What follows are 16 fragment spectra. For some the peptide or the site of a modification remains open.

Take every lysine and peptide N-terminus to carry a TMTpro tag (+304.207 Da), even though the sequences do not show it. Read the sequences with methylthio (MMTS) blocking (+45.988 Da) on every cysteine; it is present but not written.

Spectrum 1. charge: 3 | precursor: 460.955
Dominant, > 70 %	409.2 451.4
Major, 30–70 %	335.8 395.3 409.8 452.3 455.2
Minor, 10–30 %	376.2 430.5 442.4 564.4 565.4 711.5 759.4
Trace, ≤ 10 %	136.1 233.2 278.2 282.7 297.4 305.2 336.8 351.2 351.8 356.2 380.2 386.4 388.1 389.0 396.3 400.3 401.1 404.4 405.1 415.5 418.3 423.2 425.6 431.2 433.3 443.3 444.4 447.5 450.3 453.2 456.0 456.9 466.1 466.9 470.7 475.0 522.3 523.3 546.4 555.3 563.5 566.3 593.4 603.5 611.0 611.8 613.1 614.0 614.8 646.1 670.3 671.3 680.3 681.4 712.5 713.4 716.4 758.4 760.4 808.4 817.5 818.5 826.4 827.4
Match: unidentified

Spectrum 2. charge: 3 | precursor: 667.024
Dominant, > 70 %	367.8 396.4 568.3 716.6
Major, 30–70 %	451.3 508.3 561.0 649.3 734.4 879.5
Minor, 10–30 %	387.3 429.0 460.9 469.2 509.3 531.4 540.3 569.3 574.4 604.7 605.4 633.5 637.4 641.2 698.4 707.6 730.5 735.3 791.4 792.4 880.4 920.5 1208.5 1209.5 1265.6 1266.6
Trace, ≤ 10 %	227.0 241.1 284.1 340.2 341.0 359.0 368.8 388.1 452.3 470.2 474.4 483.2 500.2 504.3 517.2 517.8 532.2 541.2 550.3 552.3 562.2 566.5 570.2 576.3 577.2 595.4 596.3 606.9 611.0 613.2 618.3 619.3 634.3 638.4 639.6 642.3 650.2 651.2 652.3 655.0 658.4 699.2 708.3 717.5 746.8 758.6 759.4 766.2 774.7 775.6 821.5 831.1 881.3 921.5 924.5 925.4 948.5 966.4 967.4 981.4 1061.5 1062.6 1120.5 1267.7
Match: unknown

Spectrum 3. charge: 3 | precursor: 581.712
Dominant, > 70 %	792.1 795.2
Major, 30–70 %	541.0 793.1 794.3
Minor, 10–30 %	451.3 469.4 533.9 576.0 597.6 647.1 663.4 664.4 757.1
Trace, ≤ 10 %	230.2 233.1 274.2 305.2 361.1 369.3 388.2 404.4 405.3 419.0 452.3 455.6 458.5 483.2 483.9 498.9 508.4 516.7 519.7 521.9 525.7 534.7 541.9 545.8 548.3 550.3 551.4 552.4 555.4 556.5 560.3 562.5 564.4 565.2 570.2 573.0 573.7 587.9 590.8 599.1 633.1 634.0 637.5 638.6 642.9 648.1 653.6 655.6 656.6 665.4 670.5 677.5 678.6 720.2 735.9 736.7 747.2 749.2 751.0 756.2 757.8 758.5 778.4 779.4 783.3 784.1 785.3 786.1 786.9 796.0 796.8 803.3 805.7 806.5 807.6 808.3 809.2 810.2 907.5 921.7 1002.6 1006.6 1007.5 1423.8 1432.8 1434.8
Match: VKEDLVK (85%)
Modifications: only the fixed ones; Monoisotopic mass: 1742.1124 Da
Peak annotations: 404.4 -> b1, 419.0 -> b2++, 451.3 -> y1, 452.3 -> y1 iso1, 483.2 -> b3++, 541.0 -> b4++, 550.3 -> y2, 551.4 -> y2 iso1, 576.0 -> p-H2O+++, 597.6 -> b5++, 647.1 -> b6++, 663.4 -> y3, 664.4 -> y3 iso1, 670.5 -> y6++, 778.4 -> y4

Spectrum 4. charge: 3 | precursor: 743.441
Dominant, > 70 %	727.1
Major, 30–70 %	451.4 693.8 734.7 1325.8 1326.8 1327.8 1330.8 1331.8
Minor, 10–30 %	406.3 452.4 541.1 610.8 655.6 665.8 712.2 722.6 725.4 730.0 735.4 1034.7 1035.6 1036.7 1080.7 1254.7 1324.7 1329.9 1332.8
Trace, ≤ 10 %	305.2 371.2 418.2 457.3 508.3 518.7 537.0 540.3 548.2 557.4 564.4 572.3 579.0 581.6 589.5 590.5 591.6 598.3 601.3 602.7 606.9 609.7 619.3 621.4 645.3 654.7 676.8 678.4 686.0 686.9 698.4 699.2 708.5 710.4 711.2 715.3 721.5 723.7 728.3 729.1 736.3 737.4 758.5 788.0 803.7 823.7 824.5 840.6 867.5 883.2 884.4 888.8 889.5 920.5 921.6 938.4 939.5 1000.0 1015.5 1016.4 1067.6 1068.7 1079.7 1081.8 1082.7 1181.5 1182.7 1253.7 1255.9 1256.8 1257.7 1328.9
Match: not identified

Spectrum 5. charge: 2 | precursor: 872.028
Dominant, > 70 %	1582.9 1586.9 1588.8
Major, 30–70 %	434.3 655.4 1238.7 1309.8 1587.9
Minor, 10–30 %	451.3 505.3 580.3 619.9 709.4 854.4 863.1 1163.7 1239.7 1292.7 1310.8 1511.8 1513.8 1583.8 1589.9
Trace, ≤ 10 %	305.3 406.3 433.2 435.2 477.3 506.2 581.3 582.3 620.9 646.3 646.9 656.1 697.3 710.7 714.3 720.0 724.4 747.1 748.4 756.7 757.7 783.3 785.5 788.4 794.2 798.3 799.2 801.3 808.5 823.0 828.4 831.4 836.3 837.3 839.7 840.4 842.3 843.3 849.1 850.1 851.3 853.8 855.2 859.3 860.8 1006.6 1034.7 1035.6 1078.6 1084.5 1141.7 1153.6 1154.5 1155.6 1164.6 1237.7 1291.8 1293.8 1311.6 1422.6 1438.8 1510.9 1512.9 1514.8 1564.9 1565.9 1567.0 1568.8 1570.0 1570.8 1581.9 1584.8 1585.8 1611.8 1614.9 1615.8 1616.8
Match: EAPKEEK (90%)
Modifications: only the fixed ones; Monoisotopic mass: 1742.0396 Da; Protein: Neurofilament medium polypeptide (NEFM, P07197); Organism: Homo sapiens
Peak annotations: 406.3 -> a1, 433.2 -> y1-H2O, 434.3 -> b1, 435.2 -> b1 iso1, 451.3 -> y1, 477.3 -> a2, 505.3 -> b2, 506.2 -> b2 iso1, 580.3 -> y2, 581.3 -> y2 iso1, 619.9 -> y5++, 655.4 -> y6++, 709.4 -> y3, 863.1 -> p-H2O++, 1034.7 -> b4, 1035.6 -> b4 iso1, 1141.7 -> y4, 1163.7 -> b5, 1164.6 -> b5 iso1, 1238.7 -> y5, 1239.7 -> y5 iso1, 1291.8 -> y6-H2O, 1292.7 -> b6, 1293.8 -> b6 iso1, 1309.8 -> y6, 1310.8 -> y6 iso1

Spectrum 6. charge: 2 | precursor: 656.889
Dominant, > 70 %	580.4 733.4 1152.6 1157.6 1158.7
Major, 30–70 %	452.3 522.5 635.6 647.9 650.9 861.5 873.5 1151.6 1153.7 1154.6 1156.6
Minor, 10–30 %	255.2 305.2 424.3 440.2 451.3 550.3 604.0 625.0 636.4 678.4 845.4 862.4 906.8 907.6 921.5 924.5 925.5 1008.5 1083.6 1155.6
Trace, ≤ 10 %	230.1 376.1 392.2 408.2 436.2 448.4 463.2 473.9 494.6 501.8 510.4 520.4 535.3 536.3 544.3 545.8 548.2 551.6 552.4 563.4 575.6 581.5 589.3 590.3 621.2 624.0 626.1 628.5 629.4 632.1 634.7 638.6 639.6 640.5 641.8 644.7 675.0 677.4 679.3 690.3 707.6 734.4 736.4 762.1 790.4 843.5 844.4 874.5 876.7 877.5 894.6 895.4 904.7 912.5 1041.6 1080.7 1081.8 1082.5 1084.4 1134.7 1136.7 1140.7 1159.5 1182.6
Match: FQPPVPAPR (70%)
Peak annotations: 255.2 -> y2-NH3, 424.3 -> a1, 440.2 -> y4, 452.3 -> b1, 552.4 -> a2, 563.4 -> b2-NH3, 580.4 -> b2, 581.5 -> b2 iso1, 636.4 -> y6, 647.9 -> p-H2O++, 677.4 -> b3, 733.4 -> y7, 734.4 -> y7 iso1, 843.5 -> y8-H2O, 844.4 -> y8-NH3, 861.5 -> y8, 862.4 -> y8 iso1, 873.5 -> b5, 874.5 -> b5 iso1, 1041.6 -> b7

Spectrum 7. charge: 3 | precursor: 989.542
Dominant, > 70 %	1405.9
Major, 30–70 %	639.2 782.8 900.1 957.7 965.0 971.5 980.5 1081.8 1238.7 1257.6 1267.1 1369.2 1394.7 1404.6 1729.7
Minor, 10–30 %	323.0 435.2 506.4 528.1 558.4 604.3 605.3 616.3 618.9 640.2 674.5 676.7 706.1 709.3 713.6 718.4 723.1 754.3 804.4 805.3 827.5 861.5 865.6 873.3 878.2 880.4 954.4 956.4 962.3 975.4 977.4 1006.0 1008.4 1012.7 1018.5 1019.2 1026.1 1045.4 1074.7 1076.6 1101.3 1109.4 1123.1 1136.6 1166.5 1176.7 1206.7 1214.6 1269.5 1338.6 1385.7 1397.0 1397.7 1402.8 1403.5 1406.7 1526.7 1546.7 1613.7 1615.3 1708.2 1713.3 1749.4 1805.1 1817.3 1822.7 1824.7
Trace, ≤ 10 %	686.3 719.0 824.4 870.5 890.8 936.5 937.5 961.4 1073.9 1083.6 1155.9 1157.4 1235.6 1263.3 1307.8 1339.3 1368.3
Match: none found

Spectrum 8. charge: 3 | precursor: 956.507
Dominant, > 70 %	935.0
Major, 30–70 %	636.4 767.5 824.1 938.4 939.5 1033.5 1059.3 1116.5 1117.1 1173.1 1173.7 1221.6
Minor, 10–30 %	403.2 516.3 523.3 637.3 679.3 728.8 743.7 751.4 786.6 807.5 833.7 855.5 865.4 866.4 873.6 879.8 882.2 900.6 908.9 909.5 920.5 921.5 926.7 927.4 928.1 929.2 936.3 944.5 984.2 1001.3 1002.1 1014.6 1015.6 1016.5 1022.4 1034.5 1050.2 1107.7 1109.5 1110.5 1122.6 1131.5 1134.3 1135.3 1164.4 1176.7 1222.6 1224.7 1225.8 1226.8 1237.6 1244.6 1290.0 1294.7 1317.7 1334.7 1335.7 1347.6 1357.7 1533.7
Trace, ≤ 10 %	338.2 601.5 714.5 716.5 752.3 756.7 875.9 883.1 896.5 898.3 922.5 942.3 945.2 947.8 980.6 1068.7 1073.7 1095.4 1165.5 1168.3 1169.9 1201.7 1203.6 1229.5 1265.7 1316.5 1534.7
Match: unknown

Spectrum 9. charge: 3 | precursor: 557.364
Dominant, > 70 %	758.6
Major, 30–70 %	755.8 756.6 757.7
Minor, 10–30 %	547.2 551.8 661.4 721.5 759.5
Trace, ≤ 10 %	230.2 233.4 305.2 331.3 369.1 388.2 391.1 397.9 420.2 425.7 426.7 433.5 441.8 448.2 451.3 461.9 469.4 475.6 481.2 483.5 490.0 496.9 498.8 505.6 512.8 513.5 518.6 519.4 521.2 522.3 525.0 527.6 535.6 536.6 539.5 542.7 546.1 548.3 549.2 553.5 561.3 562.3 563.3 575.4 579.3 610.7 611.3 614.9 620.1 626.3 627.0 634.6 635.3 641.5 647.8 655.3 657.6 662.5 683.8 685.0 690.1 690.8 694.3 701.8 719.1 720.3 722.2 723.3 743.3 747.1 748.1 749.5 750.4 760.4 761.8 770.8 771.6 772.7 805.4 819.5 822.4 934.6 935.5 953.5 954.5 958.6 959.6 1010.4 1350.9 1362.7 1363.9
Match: no confident match

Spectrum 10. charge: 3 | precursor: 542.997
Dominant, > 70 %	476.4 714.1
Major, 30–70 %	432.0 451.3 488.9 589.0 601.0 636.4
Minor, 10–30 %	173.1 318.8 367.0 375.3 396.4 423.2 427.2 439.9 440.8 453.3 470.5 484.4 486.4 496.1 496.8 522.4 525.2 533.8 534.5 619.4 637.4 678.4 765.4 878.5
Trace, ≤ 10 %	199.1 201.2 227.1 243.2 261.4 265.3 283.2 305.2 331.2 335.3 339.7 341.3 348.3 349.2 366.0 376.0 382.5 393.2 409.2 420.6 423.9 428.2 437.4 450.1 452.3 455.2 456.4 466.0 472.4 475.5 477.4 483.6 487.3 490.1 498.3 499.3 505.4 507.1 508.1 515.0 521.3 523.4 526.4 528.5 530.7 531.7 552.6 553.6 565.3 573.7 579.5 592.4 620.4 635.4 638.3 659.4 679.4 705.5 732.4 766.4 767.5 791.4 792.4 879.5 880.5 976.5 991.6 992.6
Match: AIM[Oxidation]LLEGQK (95%)
Modifications: oxidation on M3; Monoisotopic mass: 1625.9672 Da; Protein: Epimerase family protein SDR39U1 (SDR39U1, Q9NRG7); Organism: Homo sapiens
Peak annotations: 318.8 -> y3++ or b3++, 348.3 -> a1, 375.3 -> b4++, 432.0 -> b5++, 439.9 -> y5++, 451.3 -> y1, 452.3 -> y1 iso1, 496.1 -> y6++ or b6++, 589.0 -> b8++, 619.4 -> y3-NH3, 620.4 -> y3-NH3 iso1, 636.4 -> y3 or b3, 765.4 -> y4, 766.4 -> y4 iso1, 878.5 -> y5, 879.5 -> y5 iso1

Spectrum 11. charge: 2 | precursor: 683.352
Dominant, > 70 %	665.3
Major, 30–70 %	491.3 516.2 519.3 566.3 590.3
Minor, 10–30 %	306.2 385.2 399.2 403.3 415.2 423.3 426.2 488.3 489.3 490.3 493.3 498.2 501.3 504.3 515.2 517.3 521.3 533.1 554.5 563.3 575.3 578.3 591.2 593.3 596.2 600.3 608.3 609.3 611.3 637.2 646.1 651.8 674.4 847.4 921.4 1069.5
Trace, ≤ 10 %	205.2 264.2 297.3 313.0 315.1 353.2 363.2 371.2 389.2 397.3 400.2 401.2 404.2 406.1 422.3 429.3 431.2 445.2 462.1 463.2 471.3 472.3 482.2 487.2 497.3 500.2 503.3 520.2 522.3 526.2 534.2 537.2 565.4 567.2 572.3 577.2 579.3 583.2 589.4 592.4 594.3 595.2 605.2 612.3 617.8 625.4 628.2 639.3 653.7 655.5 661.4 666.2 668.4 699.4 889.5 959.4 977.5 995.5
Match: no peptide assigned

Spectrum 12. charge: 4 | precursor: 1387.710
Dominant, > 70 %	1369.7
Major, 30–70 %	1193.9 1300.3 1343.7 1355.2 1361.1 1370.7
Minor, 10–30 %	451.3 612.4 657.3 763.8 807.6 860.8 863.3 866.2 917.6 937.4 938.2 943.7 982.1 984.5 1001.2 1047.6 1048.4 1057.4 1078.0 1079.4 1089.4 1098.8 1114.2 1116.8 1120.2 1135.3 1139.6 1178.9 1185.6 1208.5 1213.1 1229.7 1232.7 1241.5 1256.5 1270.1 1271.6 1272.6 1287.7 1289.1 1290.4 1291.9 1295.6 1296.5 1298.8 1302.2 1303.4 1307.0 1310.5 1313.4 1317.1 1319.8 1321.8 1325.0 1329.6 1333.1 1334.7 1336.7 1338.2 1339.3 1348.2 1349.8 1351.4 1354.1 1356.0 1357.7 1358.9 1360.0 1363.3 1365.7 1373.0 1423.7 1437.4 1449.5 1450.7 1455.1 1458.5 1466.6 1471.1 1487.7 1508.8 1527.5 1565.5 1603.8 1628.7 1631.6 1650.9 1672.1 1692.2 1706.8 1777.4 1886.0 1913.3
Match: no reliable match

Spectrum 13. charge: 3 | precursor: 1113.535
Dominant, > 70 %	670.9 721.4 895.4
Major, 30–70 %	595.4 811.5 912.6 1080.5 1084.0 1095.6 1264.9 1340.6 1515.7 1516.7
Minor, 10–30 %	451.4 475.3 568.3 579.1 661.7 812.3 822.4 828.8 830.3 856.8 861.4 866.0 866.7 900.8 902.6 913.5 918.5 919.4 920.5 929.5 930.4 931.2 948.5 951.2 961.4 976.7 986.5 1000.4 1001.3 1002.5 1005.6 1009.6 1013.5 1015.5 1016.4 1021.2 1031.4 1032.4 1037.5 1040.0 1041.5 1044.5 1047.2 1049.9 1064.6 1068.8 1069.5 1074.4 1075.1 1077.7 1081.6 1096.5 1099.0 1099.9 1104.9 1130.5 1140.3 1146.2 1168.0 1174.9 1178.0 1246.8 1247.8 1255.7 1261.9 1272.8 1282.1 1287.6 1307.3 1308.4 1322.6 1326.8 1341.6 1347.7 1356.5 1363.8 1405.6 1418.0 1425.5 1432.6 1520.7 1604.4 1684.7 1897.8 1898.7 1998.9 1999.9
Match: no peptide assigned

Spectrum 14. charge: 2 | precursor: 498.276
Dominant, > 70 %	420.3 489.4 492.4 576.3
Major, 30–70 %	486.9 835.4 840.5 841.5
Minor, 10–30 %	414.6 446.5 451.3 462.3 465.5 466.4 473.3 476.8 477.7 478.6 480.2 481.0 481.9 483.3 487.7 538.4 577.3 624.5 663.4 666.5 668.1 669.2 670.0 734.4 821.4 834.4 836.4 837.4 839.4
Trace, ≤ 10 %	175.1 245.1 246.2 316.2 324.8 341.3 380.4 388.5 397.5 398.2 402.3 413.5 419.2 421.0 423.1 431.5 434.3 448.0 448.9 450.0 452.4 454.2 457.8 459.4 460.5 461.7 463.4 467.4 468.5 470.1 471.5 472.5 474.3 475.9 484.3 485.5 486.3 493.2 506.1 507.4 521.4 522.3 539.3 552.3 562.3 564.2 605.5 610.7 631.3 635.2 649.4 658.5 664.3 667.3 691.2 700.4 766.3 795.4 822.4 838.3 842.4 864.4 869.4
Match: DSGVASR (65%)
Peak annotations: 175.1 -> y1, 316.2 -> y3-NH3, 420.3 -> b1, 507.4 -> b2, 564.2 -> b3, 576.3 -> y6, 577.3 -> y6 iso1, 663.4 -> b4, 664.3 -> b4 iso1, 734.4 -> b5, 821.4 -> b6, 822.4 -> b6 iso1

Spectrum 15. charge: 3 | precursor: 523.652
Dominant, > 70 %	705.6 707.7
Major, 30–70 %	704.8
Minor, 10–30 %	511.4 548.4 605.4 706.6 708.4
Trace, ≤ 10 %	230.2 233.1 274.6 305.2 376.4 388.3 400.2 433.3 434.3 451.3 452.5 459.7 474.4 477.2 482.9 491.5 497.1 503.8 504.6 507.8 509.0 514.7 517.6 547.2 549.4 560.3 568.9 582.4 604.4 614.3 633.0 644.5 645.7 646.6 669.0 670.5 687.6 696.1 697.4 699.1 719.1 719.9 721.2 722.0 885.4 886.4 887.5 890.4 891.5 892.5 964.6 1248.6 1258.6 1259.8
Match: TAQPYRPK (95%)
Modifications: only the fixed ones; Monoisotopic mass: 1567.9332 Da; Protein: Transient receptor potential cation channel subfamily M member 7 (TRPM7, Q96QT4); Organism: Homo sapiens
Peak annotations: 451.3 -> y1, 511.4 -> b6++, 548.4 -> y2, 549.4 -> y2 iso1, 582.4 -> y7++, 605.4 -> b3, 704.8 -> y3

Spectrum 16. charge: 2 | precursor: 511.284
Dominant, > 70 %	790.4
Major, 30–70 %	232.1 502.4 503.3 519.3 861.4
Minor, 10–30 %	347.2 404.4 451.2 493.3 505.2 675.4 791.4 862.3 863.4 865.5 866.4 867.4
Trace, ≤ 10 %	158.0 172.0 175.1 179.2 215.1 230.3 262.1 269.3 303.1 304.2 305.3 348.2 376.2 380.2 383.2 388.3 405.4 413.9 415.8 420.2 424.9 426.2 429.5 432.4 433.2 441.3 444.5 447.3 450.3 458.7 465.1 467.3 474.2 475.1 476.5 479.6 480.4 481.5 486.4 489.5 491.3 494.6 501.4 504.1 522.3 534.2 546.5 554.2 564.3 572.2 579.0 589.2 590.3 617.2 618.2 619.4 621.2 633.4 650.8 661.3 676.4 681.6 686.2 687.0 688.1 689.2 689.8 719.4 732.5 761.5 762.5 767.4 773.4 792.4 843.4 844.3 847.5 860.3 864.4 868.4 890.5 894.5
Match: VDAAEGR (75%)
Peak annotations: 175.1 -> y1, 215.1 -> y2-NH3, 232.1 -> y2, 376.2 -> a1, 404.4 -> b1, 405.4 -> b1 iso1, 432.4 -> y4, 491.3 -> a2, 502.4 -> p-H2O++, 503.3 -> y5, 504.1 -> y5 iso1, 519.3 -> b2, 590.3 -> b3, 618.2 -> y6, 790.4 -> b5, 791.4 -> b5 iso1, 847.5 -> b6

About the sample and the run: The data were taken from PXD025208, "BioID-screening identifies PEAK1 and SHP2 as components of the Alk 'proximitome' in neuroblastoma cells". The sample was obtained from Homo sapiens. The study used BioID proximity labelling to identify proteins near the receptor tyrosine kinase ALK in neuroblastoma cells. Cells expressing inducible ALK-BirA* fusions were stimulated with ALKAL ligands with or without the ALK inhibitor lorlatinib. Biotinylated proteins were pulled down and quantified by TMT multiplexing. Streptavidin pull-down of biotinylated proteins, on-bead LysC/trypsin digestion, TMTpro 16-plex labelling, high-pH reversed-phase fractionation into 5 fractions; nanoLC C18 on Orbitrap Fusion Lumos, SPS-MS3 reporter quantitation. For digestion, trypsin was used. Fragment spectra were generated by CID and measured on Orbitrap Fusion Lumos. Low-resolution MS/MS; allow 0.5 m/z on fragment masses.